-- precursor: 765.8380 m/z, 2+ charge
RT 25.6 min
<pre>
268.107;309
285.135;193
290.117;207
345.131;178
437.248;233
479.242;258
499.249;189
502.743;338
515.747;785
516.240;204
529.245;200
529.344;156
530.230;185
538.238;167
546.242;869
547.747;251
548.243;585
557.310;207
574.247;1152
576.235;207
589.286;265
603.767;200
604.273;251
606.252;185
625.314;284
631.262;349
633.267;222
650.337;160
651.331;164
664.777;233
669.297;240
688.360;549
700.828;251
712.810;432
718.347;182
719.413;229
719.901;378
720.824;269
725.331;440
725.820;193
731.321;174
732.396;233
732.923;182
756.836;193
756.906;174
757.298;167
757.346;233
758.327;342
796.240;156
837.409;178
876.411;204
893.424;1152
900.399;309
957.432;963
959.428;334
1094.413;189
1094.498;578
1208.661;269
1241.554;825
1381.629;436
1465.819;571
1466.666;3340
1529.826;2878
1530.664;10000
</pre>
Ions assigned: 437.248 = y3, 625.314 = y5, 900.399 = y7, 957.432 = y8, 1094.498 = y9, 547.747 = y9²⁺, 1241.554 = y10, 290.117 = b3, 574.247 = b5, 631.262 = b6, 1094.413 = b10, 893.424 = y8-CH4SO, 515.747 = y9-CH4SO²⁺, 1381.629 = y12-H2O, 756.836 = precursor-H2O²⁺, 1530.664 = precursor
Top candidate: MSAFHGQM[Oxidation]GMYVR - strong
Theoretical neutral mass: 1529.6578 Da; Intensity explained: 49%; Bonds covered: 6 of 12; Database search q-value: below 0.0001; Protein match: Probable glycine dehydrogenase (decarboxylating) subunit 2 (gcvPB, Q9A354); Organism: Caulobacter vibrioides; Observed mass: 1529.661 Da

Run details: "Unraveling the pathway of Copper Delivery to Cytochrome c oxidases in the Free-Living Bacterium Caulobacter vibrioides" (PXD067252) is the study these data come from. Origin (species): Caulobacter vibrioides NA1000. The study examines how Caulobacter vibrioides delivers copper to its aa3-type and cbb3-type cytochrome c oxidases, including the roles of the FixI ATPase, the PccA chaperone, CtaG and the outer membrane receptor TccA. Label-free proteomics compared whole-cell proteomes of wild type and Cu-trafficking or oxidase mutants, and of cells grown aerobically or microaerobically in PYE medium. Conditions of this sample: strain: NA1000; material: whole cells. For digestion, trypsin was used. These spectra were measured on timsTOF Pro.